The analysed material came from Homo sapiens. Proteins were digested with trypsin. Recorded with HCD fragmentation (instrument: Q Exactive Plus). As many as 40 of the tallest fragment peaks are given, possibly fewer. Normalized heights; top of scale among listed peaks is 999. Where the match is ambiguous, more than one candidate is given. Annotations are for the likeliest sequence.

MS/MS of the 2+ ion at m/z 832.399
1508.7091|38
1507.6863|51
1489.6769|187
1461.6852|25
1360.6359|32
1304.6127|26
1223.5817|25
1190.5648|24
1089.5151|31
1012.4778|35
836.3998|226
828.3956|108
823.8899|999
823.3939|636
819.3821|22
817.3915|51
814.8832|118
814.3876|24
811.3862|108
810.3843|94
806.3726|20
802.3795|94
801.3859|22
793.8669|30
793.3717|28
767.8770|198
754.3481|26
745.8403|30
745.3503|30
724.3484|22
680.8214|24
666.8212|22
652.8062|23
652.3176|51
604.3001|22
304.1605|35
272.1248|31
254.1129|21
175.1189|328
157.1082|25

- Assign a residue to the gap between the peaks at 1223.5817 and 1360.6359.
  The two peaks differ by 137.0542; this matches histidine (H), residue mass 137.0589.

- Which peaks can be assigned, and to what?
  y1-H2O (157.1082); y1 (175.1189); b3-H2O (254.1129); b3 (272.1248); y2 (304.1605); y11++ (604.3001); y6 (652.3176); y12-NH3++ (652.8062); b14++ (680.8214); y15++ (767.8770); b8-H2O (810.3843); y8-NH3 (819.3821); precursor-H2O++ (823.3939); precursor-NH3++ (823.8899); b8 (828.3956); y8 (836.3998); b10 (1012.4778); y10-NH3 (1089.5151); y11-NH3 (1190.5648); b13 (1223.5817); y12-NH3 (1304.6127); b14 (1360.6359); a15 (1461.6852); b15 (1489.6769)

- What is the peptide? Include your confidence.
  EAAANTNRPSPGGHER
Confidence: 0.99